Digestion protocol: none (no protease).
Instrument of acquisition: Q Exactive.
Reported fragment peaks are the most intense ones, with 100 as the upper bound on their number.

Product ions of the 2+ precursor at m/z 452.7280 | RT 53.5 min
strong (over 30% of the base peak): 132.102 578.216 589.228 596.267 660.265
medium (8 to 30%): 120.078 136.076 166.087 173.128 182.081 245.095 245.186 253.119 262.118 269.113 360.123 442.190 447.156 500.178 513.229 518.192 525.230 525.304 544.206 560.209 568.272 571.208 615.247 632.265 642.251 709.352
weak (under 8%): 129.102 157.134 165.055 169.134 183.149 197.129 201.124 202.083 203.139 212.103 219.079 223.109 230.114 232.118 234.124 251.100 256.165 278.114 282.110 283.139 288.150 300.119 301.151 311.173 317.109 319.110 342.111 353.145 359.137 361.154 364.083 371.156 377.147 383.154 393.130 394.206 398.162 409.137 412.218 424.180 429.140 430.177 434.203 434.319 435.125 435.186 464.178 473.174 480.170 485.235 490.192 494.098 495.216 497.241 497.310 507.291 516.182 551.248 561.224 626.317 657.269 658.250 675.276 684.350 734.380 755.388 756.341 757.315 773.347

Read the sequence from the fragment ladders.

The precursor ion (m/z 452.7280, charge 2+) has a neutral mass of 903.441 Da.

The b-ion series, read from the N-terminus, with a start of 1.007 (one proton):
b2 245.095: +244.088 = tentatively D + E, or M(+15.99) + P, order unknown
b3 360.123: +115.028 = D
b4 447.156: +87.033 = S
b5 518.192: +71.036 = A
b6 589.228: +71.036 = A
b7 660.265: +71.037 = A
b8 773.347: +113.082 = L/I
(MH+ - H2O) less the final b ion: 113.09 = L/I

Result: {244.088}DSAAALL, incomplete where a mass is shown. Any L could be I.

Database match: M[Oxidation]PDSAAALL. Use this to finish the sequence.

M[Oxidation]P accounts for the 244.088 gap (calc. 244.088).
Total: 903.437 Da calculated, 903.441 Da from the precursor.

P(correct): 0.99
Identified fragments: y1 132.102, internal-SAA-H2O 212.103, internal-SAA 230.114, b2 245.095, y2 245.186, internal-AAL 256.165, internal-PDS-H2O 282.110, internal-PDS 300.119, internal-SAAA 301.151, b3-H2O 342.111, b3 360.123, internal-PDSA 371.156, b4-CH4SO 383.154, b4-H2O 429.140, internal-PDSAA 442.190, b4 447.156, b5-H2O 500.178, internal-PDSAAA 513.229, b5 518.192, b6-CH4SO 525.230, b6 589.228, b7-CH4SO 596.267, b7-H2O 642.251, b7 660.265, b8-CH4SO 709.352, b8 773.347